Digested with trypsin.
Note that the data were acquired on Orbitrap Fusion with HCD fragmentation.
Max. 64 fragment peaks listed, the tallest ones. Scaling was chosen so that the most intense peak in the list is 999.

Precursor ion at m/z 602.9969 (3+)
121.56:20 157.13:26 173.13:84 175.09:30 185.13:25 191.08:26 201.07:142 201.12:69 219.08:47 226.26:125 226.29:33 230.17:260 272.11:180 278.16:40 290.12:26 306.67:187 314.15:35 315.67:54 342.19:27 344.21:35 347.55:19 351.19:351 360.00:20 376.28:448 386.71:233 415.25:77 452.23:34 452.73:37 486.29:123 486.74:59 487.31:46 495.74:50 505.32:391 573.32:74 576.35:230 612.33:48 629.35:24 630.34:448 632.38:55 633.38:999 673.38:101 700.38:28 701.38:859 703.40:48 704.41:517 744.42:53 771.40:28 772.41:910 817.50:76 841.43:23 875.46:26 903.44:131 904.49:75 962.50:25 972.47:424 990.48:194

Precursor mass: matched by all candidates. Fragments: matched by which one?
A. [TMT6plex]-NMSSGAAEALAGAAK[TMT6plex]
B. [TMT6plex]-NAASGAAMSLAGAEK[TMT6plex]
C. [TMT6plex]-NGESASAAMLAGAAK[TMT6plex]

B, namely [TMT6plex]-NAASGAAMSLAGAEK[TMT6plex].

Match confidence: almost certain, 99%
Ion assignments: 157.13 int LA-CO; 173.13 int SL-CO; 185.13 int LA; 191.08 int MS-CO; 201.07 int MS-H2O; 201.12 int SL; 219.08 int MS; 230.17 cleaved tag; 272.11 int AMS-H2O; 290.12 int AMS; 344.21 b1; 376.28 y1; 415.25 b2; 486.29 b3; 487.31 y2-H2O; 505.32 y2; 573.32 b4; 576.35 y3; 612.33 b5-H2O; 630.34 b5; 633.38 y4; 673.38 a6; 701.38 b6; 704.41 y5; 744.42 a7; 772.41 b7; 817.50 y6; 972.47 b9-H2O; 990.48 b9